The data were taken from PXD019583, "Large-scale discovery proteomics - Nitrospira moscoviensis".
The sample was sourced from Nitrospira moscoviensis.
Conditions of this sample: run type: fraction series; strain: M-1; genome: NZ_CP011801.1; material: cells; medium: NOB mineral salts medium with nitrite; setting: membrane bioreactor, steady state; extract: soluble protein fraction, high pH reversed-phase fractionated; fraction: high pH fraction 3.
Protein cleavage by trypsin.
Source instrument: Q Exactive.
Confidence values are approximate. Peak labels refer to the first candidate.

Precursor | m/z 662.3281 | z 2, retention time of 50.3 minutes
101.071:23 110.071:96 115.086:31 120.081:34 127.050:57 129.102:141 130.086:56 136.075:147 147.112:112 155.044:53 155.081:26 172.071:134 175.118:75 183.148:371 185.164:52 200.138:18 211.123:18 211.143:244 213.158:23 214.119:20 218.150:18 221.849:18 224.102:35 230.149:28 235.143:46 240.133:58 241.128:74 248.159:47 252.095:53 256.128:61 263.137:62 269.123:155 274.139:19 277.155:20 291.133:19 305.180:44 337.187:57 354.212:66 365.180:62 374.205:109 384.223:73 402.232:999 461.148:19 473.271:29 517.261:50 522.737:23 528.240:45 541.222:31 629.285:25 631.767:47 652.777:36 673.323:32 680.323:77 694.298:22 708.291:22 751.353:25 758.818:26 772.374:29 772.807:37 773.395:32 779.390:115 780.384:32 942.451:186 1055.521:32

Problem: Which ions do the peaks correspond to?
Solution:
- y1, 147.11
- y2, 248.16
- y3, 305.18
- y4, 402.23
- y5, 517.26
- y6, 680.32
- y7, 779.39
- y8, 942.45
- b2, 172.07
- b3, 269.12
- y1-H2O, 129.10
- y1-NH3, 130.09
- y2-H2O, 230.15
- y4-H2O, 384.22
- b2-NH3, 155.04
- b3-NH3, 252.10
- b4-NH3, 365.18
- b5-NH3, 528.24
- a3, 241.13
- int PG, 155.08
- int PL-CO, 183.15
- int PL, 211.14
- int YV-CO, 235.14
- int PGT, 256.13
- int YV, 263.14
- int LY, 277.16
- int PLY, 374.21
- int PLYV, 473.27
- int YVYD, 541.22
- immonium Y, 136.08

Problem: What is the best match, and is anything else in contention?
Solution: GNPLYVYDPGTK (almost certain, 99%)